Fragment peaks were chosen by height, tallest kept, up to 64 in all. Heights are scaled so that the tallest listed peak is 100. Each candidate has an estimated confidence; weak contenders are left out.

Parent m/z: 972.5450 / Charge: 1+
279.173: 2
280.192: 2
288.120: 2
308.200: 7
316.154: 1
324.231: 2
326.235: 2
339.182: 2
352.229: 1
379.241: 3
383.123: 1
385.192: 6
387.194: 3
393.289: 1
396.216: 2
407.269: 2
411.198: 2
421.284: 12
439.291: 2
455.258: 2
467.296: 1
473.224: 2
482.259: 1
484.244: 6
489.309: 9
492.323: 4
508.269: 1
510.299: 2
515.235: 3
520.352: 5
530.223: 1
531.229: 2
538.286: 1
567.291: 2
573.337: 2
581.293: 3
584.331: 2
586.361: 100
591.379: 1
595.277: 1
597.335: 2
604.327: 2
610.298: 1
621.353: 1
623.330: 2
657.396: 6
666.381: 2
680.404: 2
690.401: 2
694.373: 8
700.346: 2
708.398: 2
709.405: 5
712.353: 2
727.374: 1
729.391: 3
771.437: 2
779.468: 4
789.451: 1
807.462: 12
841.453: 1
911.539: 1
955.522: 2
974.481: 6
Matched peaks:
279.173 → y_2
489.309 → y_4
586.361 → y_5
657.396 → y_6
316.154 → b_3
387.194 → b_4
484.244 → b_5
581.293 → b_6
694.373 → b_7
807.462 → b_8
789.451 → b_8-H2O
666.381 → a_7
779.468 → a_8
955.522 → precursor-NH3
288.120 → internal-SEA
308.200 → internal-PPL
324.231 → internal-PLL
379.241 → internal-APPL
421.284 → internal-PPLL
Best hit: VSEAPPLLF (prob. 99%)
Modified residues: none | Calculated mass: 971.5328 Da | Precursor mass error: +5.1 ppm | Cleavages seen: 6 of 8 | Neutral mass: 971.538 Da

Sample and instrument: Sample source (organism): Homo sapiens. The sample: material: pancreatic islets; clinical group: non-diabetic donor; treatment: none (untreated); extract: HLA class I-bound peptides (W6/32 immunoprecipitation). Note that the peptides were measured with no protease digestion. Spectra were acquired on timsTOF SCP.